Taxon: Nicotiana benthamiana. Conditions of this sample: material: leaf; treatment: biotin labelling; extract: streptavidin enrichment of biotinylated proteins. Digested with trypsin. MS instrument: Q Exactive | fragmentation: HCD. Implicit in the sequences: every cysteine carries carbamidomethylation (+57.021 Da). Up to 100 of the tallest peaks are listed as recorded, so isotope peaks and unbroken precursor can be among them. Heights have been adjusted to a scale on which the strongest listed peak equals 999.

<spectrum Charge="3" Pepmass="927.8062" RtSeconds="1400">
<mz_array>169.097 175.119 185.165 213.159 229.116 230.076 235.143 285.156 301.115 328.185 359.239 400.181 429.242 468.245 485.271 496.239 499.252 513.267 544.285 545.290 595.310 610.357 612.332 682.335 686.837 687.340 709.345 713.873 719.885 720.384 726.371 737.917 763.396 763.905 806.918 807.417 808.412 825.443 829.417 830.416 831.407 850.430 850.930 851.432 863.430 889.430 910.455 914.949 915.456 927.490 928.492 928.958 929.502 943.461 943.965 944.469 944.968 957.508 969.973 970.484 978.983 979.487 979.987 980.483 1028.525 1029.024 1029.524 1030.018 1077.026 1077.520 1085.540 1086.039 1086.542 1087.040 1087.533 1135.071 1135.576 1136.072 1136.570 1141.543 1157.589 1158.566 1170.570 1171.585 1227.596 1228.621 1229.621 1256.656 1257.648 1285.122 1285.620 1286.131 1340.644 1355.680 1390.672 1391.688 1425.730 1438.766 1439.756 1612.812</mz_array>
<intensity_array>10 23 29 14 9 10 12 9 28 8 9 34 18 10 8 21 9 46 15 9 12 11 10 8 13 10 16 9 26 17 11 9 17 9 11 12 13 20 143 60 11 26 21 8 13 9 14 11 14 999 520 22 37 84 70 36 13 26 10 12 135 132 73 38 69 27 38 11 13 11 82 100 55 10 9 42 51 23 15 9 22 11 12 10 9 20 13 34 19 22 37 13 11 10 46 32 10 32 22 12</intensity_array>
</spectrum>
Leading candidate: IVDNAVNVAGESSSPLAEAKPTSPSNAR
Probability: 99%
Molecular formula: C116H193N35O44 | Theoretical neutral mass: 2780.3941 Da | Precursor error: +1.0 ppm | Explained intensity: 51% | Cleavages seen: 18 of 27
Annotated peaks: 175.119 (y1), 544.285 (y5), 829.417 (y8), 957.508 (y9), 1157.589 (y11), 1228.621 (y12), 1438.766 (y14), 719.885 (y14^2), 763.396 (y15^2), 1612.812 (y16), 806.918 (y16^2), 850.430 (y17^2), 914.949 (y18^2), 943.461 (y19^2), 978.983 (y20^2), 1028.525 (y21^2), 1085.540 (y22^2), 1135.071 (y23^2), 1227.596 (y25^2), 1285.122 (y26^2), 213.159 (b2), 328.185 (b3), 513.267 (b5), 612.332 (b6), 726.371 (b7), 825.443 (b8), 969.973 (y20-H2O^2), 1077.026 (y22-NH3^2), 496.239 (b5-NH3), 595.310 (b6-NH3), 709.345 (b7-NH3), 808.412 (b8-NH3), 185.165 (a2), 485.271 (a5), 230.076 (int. DN), 285.156 (int. NAV), 301.115 (int. DNA), 400.181 (int. VDNA), 610.357 (int. PLAEAK), 545.290 (y5 13C), 720.384 (y14^2 13C), 807.417 (y16^2 13C), 830.416 (y8 13C), 850.930 (y17^2 13C), 851.432 (y17^2 13C2), 915.456 (y18^2 13C), 943.965 (y19^2 13C), 944.469 (y19^2 13C2), 944.968 (y19^2 13C3), 979.487 (y20^2 13C), 979.987 (y20^2 13C2), 980.483 (y20^2 13C3), 1029.024 (y21^2 13C), 1029.524 (y21^2 13C2), 1030.018 (y21^2 13C3), 1077.520 (y22-NH3^2 13C), 1086.039 (y22^2 13C), 1086.542 (y22^2 13C2), 1087.040 (y22^2 13C3), 1135.576 (y23^2 13C), 1136.072 (y23^2 13C2), 1136.570 (y23^2 13C3), 1229.621 (y12 13C), 1285.620 (y26^2 13C), 1286.131 (y26^2 13C2)